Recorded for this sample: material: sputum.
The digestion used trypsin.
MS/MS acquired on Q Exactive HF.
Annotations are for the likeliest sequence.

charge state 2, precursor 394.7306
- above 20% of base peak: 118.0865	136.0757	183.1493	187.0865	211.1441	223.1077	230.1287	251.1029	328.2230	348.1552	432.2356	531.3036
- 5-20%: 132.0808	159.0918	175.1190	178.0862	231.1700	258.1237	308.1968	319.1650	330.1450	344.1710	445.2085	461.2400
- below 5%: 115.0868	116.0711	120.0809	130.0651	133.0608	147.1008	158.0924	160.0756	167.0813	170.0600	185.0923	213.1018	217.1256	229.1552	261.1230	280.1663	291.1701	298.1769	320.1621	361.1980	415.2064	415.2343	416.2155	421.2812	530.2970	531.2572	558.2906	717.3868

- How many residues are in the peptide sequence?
  Its length is 7 residues.

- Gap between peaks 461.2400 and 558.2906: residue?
  Delta = 97.0506; match: proline (P) (residue mass 97.0528).

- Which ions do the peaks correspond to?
  y1 +V (118.09) | y2 +L (231.17) | y3 +P (328.22) | b2 +SY (251.10) | b3 +P (348.16) | b4 +I (461.24) | b5 +P (558.29) | b3-H2O (330.15) | a2 (223.11) | a3 (320.16) | a5 (530.30) | int(PI-CO) (183.15) | int(PI) (211.14) | int(YP) (261.12) | int(PIP) (308.20) | int(PIPL) (421.28) | immonium Y (136.08)

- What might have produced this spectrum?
  SYPIPLV, fairly high, 95%